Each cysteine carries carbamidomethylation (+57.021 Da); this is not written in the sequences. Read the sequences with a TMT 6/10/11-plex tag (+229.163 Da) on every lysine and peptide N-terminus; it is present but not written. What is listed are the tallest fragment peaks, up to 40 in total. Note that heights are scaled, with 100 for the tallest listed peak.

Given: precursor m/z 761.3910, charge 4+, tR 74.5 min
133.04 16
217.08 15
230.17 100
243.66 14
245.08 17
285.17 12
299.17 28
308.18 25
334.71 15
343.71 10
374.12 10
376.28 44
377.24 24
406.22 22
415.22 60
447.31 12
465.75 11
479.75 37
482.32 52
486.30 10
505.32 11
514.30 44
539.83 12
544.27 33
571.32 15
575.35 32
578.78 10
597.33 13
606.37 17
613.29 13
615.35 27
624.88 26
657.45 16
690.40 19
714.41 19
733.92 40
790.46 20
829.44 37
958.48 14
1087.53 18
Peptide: FHTVDEECSELSMVADKTEK [very strong, 99%]
Modifications: only the fixed ones | Formula: C122[13C]12H215N28[15N]3O44S2 | Error: +1.8 ppm | Explained intensity: 87% | Cleavages seen: 17 of 19 | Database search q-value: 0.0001 | Organism: Mus musculus
Interpreted peaks:
230.17	tag ion
415.22	b5²⁺
482.32	y4²⁺
376.28	y1
514.30	b2
733.92	y9²⁺
479.75	b6²⁺
829.44	b5
544.27	b7²⁺
575.35	y6²⁺
299.17	b3-H2O²⁺
615.35	b3
624.88	y7²⁺
308.18	b3²⁺
377.24	b1
406.22	b5-H2O²⁺
790.46	y10²⁺
714.41	b4
690.40	y8²⁺
1087.53	b7
245.08	int(DE)
606.37	y3
133.04	Imm-C(cam)
217.08	int(SE)
958.48	b6
597.33	b3-H2O
539.83	y5²⁺
505.32	y2
486.30	a2
374.12	int(DEE)

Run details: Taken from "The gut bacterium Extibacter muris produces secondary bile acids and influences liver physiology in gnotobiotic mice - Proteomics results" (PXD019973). The sample originates from Mus musculus. Sample details: material: liver. The sample was digested using trypsin. Run on Q Exactive HF.